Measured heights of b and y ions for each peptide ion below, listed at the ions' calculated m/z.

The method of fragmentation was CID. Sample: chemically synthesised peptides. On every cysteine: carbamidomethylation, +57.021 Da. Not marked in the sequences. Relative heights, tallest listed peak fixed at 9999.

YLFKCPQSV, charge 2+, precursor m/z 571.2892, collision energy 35
205.118;1039(y2) 277.155;3471(b2) 333.177;88(y3) 405.204;26(b6^2) 424.223;1166(b3) 430.230;917(y4) 433.215;975(y7^2) 469.234;900(b7^2)
489.758;702(y8^2) 512.750;5082(b8^2) 552.318;824(b4) 590.260;1902(y5) 712.349;1224(b5) 718.355;2207(y6) 809.401;84(b6) 865.424;9999(y7)
937.460;2245(b7) 978.508;131(y8) 1024.492;111(b8)

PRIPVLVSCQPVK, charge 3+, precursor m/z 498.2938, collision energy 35
147.113;391(y1) 172.121;10(y3^2) 184.126;18(b3^2) 232.653;245(b4^2) 236.150;16(y4^2) 246.181;134(y2) 254.161;107(b2) 282.187;924(b5^2)
316.165;233(y5^2) 338.729;5268(b6^2) 343.234;1078(y3) 359.681;2995(y6^2) 367.245;416(b3) 388.263;9999(b7^2) 409.215;6137(y7^2) 431.779;2225(b8^2)
464.298;149(b4) 465.758;1477(y8^2) 471.293;1114(y4) 511.794;581(b9^2) 515.292;95(y9^2) 563.366;3745(b5) 563.818;3745(y10^2) 575.824;1850(b10^2)
620.360;128(y11^2) 624.350;375(b11^2) 631.323;2727(y5) 673.884;7470(b12^2) 676.450;6943(b6) 698.411;135(y12^2) 718.355;9184(y6) 775.519;1443(b7)
817.424;2944(y7) 862.551;81(b8) 930.508;320(y8) 1022.582;16(b9) 1029.576;6(y9) 1150.640;3(b10) 1247.693;4(b11)

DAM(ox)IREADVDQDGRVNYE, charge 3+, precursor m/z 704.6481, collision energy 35
302.150;29(b5^2) 311.124;1723(y2) 334.107;414(b3) 369.182;102(y6^2) 402.189;243(b7^2) 425.167;789(y3) 426.696;387(y7^2) 447.191;110(b4)
459.703;739(b8^2) 490.725;1311(y8^2) 509.237;2217(b9^2) 524.235;1142(y4) 548.239;1750(y9^2) 566.751;1553(b10^2) 597.773;890(y10^2) 603.292;558(b5)
630.780;4858(b11^2) 655.286;3872(y11^2) 680.336;958(y5) 688.293;937(b12^2) 690.805;464(y12^2) 716.804;395(b13^2) 732.334;179(b6) 737.358;632(y6)
755.326;175(y13^2) 794.855;5956(b14^2) 803.372;1060(b7) 833.377;911(y14^2) 844.389;6005(b15^2) 852.385;6030(y7) 889.919;930(y15^2) 901.410;8588(b16^2)
918.399;2534(b8) 963.437;1192(y16^2) 980.443;1124(y8) 982.942;9999(b17^2) 1017.467;2459(b9) 1095.470;1412(y9) 1132.494;1418(b10) 1194.539;129(y10)
1260.552;227(b11) 1309.566;169(y11) 1375.579;58(b12)

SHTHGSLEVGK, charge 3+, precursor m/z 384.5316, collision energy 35
113.053;40(b2^2) 147.113;1588(y1) 152.105;228(y3^2) 204.134;1194(y2) 225.098;4155(b2) 232.106;2496(b4^2) 260.617;1775(b5^2) 273.168;742(y5^2)
303.203;4650(y3) 304.133;4130(b6^2) 326.146;882(b3) 345.195;1493(y7^2) 360.675;2776(b7^2) 425.196;5097(b8^2) 432.245;2785(y4) 463.205;1858(b4)
464.248;9999(y9^2) 474.730;3125(b9^2) 503.241;2895(b10^2) 520.226;769(b5) 532.778;806(y10^2) 545.329;3359(y5) 607.258;643(b6) 632.361;1218(y6)
689.383;2556(y7) 720.342;201(b7) 826.442;44(y8) 849.385;551(b8)

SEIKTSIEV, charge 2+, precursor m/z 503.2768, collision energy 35
217.082;4419(b2) 247.129;1662(y2) 280.158;5(b5^2) 330.166;1531(b3) 360.213;422(y3) 380.216;481(b7^2) 395.239;246(y7^2) 444.737;9672(b8^2)
447.245;241(y4) 458.261;793(b4) 548.293;870(y5) 559.309;973(b5) 646.341;822(b6) 676.388;3081(y6) 759.425;6381(b7) 789.472;7358(y7)
888.467;9999(b8) 918.514;11(y8)

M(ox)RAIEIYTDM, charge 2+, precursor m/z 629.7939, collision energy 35
265.085;2754(y2) 304.144;163(b2) 309.157;36(b5^2) 366.133;2585(y3) 375.181;218(b3) 447.231;2119(b7^2) 488.265;2824(b4) 497.755;3813(b8^2)
529.196;6284(y4) 555.268;9999(b9^2) 617.308;2595(b5) 642.280;948(y5) 730.392;9203(b6) 771.323;1070(y6) 884.407;187(y7) 893.455;5156(b7)
955.444;108(y8) 994.503;3344(b8) 1109.530;1179(b9) 1111.545;59(y9)

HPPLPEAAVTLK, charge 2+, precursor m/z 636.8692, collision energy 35
235.119;426(b2) 260.197;33(y2) 332.172;4(b3) 361.245;77(y3) 366.219;2(y7^2) 371.698;8(b7^2) 407.216;27(b8^2) 414.745;24(y8^2)
445.256;49(b4) 456.751;26(b9^2) 460.313;17(y4) 471.287;31(y9^2) 507.274;77(b10^2) 519.813;66(y10^2) 531.350;24(y5) 542.309;1(b5)
563.816;9(b11^2) 568.340;9999(y11^2) 602.387;91(y6) 671.351;35(b6) 731.430;14(y7) 742.388;19(b7) 813.425;42(b8) 828.483;233(y8)
912.494;74(b9) 941.567;163(y9) 1013.541;55(b10) 1038.619;962(y10) 1126.625;76(b11) 1135.672;209(y11)

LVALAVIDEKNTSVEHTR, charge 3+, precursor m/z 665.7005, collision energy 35
207.116;9(y3^2) 213.160;435(b2) 271.638;76(y4^2) 276.167;184(y2) 284.197;612(b3) 321.172;88(y5^2) 364.688;136(y6^2) 397.281;300(b4)
413.226;269(y3) 415.212;189(y7^2) 468.318;683(b5) 472.233;90(y8^2) 536.281;307(y9^2) 542.268;499(y4) 567.386;614(b6) 600.802;637(y10^2)
634.366;509(b12^2) 641.337;512(y5) 658.315;370(y11^2) 677.882;111(b13^2) 680.471;197(b7) 714.857;2192(y12^2) 727.417;77(b14^2) 728.369;506(y6)
764.392;2885(y13^2) 791.938;324(b15^2) 795.497;170(b8) 799.910;4345(y14^2) 829.416;334(y7) 856.452;1950(y15^2) 860.467;205(b16^2) 891.971;9999(y16^2)
910.991;212(b17^2) 924.540;217(b9) 941.505;454(y17^2) 943.459;153(y8) 1052.635;78(b10) 1071.554;66(y9) 1166.678;51(b11) 1200.597;101(y10)
1267.726;28(b12) 1354.758;45(b13) 1582.869;14(b15)

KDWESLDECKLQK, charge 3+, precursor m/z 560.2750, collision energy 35
194.631;6(y3^2) 244.129;195(b2) 275.171;137(y2) 280.129;10(b4^2) 323.645;35(b5^2) 338.694;843(y5^2) 380.187;13(b6^2) 388.255;424(y3)
403.215;771(y6^2) 430.208;105(b3) 437.701;40(b7^2) 460.729;462(y7^2) 502.222;77(b8^2) 516.350;362(y4) 517.271;346(y8^2) 559.251;4(b4)
560.787;33(y9^2) 582.237;33(b9^2) 625.308;565(y10^2) 646.283;579(b5) 646.285;579(b10^2) 676.381;651(y5) 702.827;463(b11^2) 718.348;3288(y11^2)
759.367;506(b6) 766.856;1671(b12^2) 775.861;9999(y12^2) 805.424;439(y6) 874.394;956(b7) 920.451;752(y7) 1003.437;353(b8) 1033.535;95(y8)
1120.567;185(y9) 1163.467;150(b9) 1249.609;60(y10) 1291.562;44(b10) 1404.646;97(b11)

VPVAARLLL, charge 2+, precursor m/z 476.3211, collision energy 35
197.128;1039(b2) 245.186;125(y2) 296.197;433(b3) 328.726;1(y6^2) 354.232;238(b7^2) 358.270;40(y3) 367.234;345(b4) 378.261;459(y7^2)
410.774;2812(b8^2) 426.787;9999(y8^2) 438.271;136(b5) 514.371;259(y4) 585.408;1023(y5) 594.372;124(b6) 656.445;2405(y6) 707.456;373(b7)
755.514;2344(y7) 820.540;456(b8) 852.567;372(y8)